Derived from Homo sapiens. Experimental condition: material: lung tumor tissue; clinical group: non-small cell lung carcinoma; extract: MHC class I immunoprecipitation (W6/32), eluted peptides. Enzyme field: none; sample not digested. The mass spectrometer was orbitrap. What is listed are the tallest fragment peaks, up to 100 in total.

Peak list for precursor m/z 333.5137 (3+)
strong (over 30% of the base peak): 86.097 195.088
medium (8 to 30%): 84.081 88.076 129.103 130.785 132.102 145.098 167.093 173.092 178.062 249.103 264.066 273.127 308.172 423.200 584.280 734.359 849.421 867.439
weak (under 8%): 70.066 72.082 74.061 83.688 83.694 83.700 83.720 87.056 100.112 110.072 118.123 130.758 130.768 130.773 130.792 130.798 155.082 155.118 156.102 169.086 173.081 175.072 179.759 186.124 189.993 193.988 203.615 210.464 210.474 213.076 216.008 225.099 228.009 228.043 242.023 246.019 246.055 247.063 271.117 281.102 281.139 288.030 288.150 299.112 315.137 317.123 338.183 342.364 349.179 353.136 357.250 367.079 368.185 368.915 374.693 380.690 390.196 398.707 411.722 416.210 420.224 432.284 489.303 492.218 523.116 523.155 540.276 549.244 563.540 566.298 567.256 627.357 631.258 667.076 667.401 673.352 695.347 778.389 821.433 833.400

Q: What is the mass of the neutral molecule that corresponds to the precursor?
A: 997.519 Da [(m/z − 1.00728) × 3].

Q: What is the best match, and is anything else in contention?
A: GHIDSGKTAL
How sure: 99%

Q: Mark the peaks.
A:
86.097	imm L/I
195.088	b2
132.102	y1
84.081	imm K-17
867.439	b9
423.200	b4
849.421	b9-18
308.172	b3
167.093	a2
145.098	int(TA-28)
173.092	int(TA)
695.347	b7
778.389	b8-18
110.072	imm H
398.707	b8^2
74.061	imm T
489.303	y5
673.352	y7-18
432.284	y4
492.218	b5-18
186.124	int(GK)
567.256	b6
549.244	b6-18
155.082	int(TA-18)

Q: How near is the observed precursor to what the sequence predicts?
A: The theoretical value, m/z 333.5137, yields a relative error of 0.0 ppm.